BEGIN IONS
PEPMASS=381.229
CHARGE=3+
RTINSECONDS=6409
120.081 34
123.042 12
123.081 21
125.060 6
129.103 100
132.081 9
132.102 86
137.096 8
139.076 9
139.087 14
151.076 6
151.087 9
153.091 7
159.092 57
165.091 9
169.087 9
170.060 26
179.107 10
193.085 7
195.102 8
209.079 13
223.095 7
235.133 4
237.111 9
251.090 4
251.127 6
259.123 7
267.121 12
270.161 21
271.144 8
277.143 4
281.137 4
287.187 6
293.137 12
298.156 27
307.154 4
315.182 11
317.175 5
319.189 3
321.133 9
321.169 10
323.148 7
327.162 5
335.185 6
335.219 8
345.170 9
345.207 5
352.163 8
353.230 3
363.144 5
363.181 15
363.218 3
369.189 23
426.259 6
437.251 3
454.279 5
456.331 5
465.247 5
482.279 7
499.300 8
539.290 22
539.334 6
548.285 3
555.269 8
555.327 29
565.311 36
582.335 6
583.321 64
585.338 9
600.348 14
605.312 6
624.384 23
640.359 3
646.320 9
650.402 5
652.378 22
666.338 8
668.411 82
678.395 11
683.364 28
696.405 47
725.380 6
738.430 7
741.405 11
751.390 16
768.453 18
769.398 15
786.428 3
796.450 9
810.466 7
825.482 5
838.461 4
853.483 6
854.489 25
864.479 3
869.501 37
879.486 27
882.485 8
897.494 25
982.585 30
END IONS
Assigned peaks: 132.102 is y1, 159.092 is imm. W, 287.187 is a2, 298.156 is b2-NH3, 315.182 is b2, 666.338 is b5-NH3, 683.364 is b5, 768.453 is a6, 796.450 is b6, 810.466 is y7-NH3, 869.501 is a7, 879.486 is b7-H2O, 897.494 is b7
Assignment: KWPDRITLL (confidence 0.99)
Modifications: none
Molecular formula: C54H88N14O13
Backbone bonds with an ion: 5 of 8
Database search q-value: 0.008
Source protein: Serine/threonine-protein phosphatase 6 catalytic subunit (PPP6C, O00743)
Residues: 102-110
Organism: Homo sapiens

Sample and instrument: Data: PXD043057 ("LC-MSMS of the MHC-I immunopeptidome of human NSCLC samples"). The sample was prepared from Homo sapiens. Experimental condition: material: lung tumor tissue; clinical group: non-small cell lung carcinoma; extract: MHC class I immunoprecipitation (W6/32), eluted peptides. The peptides under study were measured in the absence of a protease digestion step. Data acquired on orbitrap.